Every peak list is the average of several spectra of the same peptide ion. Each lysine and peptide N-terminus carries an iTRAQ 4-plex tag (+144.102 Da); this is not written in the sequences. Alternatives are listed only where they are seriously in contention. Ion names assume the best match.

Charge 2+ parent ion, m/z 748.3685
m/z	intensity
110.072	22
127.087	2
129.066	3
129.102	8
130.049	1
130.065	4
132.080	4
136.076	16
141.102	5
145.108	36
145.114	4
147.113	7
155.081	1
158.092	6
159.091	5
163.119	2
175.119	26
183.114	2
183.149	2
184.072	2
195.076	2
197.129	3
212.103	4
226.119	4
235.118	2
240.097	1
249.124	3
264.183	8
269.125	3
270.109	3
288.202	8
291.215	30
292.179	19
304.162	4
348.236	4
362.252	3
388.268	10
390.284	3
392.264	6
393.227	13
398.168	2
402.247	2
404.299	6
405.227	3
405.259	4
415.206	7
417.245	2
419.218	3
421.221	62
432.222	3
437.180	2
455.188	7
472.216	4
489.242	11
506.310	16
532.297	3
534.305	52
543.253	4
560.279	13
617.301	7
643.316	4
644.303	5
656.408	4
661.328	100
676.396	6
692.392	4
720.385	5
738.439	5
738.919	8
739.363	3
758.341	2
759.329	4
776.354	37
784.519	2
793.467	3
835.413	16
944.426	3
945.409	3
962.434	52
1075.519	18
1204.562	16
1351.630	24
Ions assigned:
* 129.066 = int AG
* 145.108 = intact tag
* 158.092 = y1-NH3+
* 159.091 = imm W
* 175.119 = y1+
* 264.183 = a1+
* 292.179 = b1+
* 304.162 = y2+
* 393.227 = a2+
* 421.221 = b2+
* 432.222 = y3+
* 472.216 = y4-NH3+
* 489.242 = y4+
* 506.310 = a3+
* 534.305 = b3+
* 543.253 = y5-NH3+
* 560.279 = y5+
* 643.316 = y6-H2O+
* 644.303 = y6-NH3+
* 661.328 = y6+
* 692.392 = a4+
* 720.385 = b4+
* 739.363 = p-H2O++
* 758.341 = y7-H2O+
* 759.329 = y7-NH3+
* 776.354 = y7+
* 835.413 = b5+
* 944.426 = y8-H2O+
* 945.409 = y8-NH3+
* 962.434 = y8+
* 1075.519 = y9+
* 1204.562 = y10+
Best hit: FEIWDTAGQER
Confidence: secure
Alternative assignments: none
Modifications: only the fixed ones; Bonds covered: 10 of 10; Order not shown by the fragments: none

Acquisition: The sample comes from Plasmodium falciparum. Method used for fragmentation: HCD.